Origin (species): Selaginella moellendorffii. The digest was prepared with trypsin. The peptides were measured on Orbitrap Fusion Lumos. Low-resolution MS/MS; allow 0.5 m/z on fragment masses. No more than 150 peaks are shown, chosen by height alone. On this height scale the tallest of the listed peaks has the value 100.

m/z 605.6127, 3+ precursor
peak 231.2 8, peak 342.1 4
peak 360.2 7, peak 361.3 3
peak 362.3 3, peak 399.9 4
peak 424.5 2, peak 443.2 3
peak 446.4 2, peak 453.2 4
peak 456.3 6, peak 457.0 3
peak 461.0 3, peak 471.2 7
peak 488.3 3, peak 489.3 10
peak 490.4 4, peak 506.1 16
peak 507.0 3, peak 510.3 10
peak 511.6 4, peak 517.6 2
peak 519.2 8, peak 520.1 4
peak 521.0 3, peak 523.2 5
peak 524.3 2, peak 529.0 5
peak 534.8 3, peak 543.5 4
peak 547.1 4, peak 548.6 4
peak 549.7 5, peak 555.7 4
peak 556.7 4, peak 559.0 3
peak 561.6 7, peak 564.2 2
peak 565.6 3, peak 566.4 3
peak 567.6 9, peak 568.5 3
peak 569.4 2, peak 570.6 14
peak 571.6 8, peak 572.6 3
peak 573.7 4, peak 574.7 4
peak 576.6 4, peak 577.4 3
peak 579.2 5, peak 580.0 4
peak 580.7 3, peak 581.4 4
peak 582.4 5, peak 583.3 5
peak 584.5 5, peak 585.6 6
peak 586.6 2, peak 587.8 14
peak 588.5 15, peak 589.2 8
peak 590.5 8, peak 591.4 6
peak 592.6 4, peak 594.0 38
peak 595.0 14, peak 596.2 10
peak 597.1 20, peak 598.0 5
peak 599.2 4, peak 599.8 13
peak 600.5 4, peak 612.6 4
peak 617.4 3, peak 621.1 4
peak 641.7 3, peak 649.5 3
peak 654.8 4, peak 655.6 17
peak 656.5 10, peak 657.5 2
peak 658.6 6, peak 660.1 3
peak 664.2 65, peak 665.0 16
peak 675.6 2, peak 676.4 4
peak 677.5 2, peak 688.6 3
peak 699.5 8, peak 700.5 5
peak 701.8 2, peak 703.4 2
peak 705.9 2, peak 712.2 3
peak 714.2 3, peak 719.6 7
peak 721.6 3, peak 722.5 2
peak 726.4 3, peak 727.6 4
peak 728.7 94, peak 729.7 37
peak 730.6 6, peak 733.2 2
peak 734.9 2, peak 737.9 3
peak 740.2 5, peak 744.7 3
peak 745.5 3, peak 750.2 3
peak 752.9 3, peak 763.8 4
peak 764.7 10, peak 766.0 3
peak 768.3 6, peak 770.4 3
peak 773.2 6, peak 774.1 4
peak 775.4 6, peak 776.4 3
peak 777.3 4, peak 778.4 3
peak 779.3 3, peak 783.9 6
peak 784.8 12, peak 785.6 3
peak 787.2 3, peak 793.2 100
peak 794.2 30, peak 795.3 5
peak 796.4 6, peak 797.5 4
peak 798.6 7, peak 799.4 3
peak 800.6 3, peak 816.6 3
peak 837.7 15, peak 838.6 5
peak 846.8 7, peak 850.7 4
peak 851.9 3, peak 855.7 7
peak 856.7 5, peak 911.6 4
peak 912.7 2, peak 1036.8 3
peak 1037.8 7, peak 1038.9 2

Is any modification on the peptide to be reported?
None.

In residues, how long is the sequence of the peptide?
It has 16 residues.

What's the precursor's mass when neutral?
The value is 1813.816 Da, the product of (m/z − 1.00728) and 3.

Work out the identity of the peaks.
362.3 y3, 699.5 y6, 506.1 y9++, 664.2 y12++, 728.7 y13++, 793.2 y14++, 567.6 y15+++, 489.3 b4, 589.2 a5, 490.4 b4 isotope, 700.5 y6 isotope

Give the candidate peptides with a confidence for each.
DDEEQGMVLVEHANTK (almost certain)

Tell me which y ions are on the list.
y3, y6, y9, y12, y13, y14 and y15.